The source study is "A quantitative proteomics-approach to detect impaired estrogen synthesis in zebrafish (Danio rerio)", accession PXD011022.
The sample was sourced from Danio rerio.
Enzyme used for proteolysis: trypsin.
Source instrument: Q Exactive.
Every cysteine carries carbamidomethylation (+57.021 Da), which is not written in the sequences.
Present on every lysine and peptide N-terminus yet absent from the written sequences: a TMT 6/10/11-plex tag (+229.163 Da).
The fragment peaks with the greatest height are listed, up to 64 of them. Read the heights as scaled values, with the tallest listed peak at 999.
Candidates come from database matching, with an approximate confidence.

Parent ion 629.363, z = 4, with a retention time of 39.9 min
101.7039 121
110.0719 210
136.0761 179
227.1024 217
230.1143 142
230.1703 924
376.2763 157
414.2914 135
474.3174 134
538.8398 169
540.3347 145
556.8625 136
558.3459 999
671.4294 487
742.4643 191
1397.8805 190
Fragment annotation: y1 376.2763 | y4(2+) 474.3174 | y5(2+) 538.8398 | b2 414.2914 | b4 558.3459 | b5 671.4294 | b6 742.4643 | b4-H2O 540.3347 | int(PE) 227.1024 | imm. H 110.0719 | imm. Y 136.0761 | tag ion 230.1703
Leading candidate: LAGSIAPEIYGHEDVKK [probable]
Molecular formula: C106[13C]12H191N24[15N]3O32 | Monoisotopic mass: 2513.4462 Da | Explained intensity: 87% | Backbone bonds with an ion: 7 of 16 | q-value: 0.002 | Taxon: Danio rerio | Observed mass: 2513.423 Da